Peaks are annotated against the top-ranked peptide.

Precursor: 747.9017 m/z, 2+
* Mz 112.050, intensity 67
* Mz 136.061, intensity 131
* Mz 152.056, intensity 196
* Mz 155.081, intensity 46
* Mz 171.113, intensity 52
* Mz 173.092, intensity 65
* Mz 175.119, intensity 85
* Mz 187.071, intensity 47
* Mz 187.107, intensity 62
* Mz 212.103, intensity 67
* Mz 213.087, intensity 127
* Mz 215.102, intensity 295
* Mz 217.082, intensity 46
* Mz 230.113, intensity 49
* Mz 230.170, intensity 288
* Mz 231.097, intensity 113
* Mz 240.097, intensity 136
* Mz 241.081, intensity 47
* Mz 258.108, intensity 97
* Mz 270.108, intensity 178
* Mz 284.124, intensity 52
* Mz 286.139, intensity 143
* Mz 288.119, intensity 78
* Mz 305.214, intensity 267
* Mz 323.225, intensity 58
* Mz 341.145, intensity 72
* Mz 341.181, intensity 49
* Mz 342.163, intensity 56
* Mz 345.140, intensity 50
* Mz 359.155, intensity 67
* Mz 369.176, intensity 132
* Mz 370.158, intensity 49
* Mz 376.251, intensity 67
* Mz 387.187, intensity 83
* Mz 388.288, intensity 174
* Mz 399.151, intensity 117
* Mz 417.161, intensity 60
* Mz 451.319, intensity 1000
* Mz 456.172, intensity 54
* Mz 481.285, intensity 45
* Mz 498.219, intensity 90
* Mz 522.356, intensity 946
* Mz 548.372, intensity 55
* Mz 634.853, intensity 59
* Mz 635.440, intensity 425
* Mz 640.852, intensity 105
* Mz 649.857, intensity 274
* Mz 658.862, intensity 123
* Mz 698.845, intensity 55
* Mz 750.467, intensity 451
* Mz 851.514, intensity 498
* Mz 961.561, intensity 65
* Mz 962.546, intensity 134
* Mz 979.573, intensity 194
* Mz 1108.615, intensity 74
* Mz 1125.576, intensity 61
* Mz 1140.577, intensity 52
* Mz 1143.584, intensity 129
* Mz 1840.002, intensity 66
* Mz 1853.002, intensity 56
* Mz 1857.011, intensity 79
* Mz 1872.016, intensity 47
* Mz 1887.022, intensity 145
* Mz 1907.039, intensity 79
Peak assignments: y1 +K[+304.2071] (451.319), y2 +A (522.356), y3 +L (635.440), y4 +D (750.467), y5 +T (851.514), y6 +Q (979.573), y7 +E (1108.615), y9++ +AT (640.852), b2 +VD (215.102), b3 +A (286.139), b4 +T (387.187), y6-H2O (961.561), y6-NH3 (962.546), y6-H2O++ (481.285), b4-H2O (369.176), b5-H2O (498.219), a2 (187.107), internal AT-H2O (155.081), internal AT (173.092), internal DA (187.071), internal QT-H2O (212.103), internal TE-H2O (213.087), internal TD (217.082), internal QT (230.113), internal TE (231.097), internal EQ-H2O (240.097), internal EQ (258.108), internal DAT-H2O (270.108), internal DAT (288.119), internal TEQ-H2O (341.145), internal QTD (345.140), internal TEQ (359.155), internal DATE (417.161), tag ion (305.214)
Plausible peptides:
  VDATEQTDLAK[+304.2071] [99%]
Elemental formula: C57[13C]7H108N14[15N]2O24; Calculated mass: 1493.7898 Da; Intensity explained: 69%; Protein match: Protein disulfide-isomerase A4 (Pdia4, P08003); Taxon: Mus musculus

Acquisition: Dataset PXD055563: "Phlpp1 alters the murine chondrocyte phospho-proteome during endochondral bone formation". Sample organism: Mus musculus. Proteins were proteolysed with trypsin. The mass spectrometer was Orbitrap Fusion Lumos.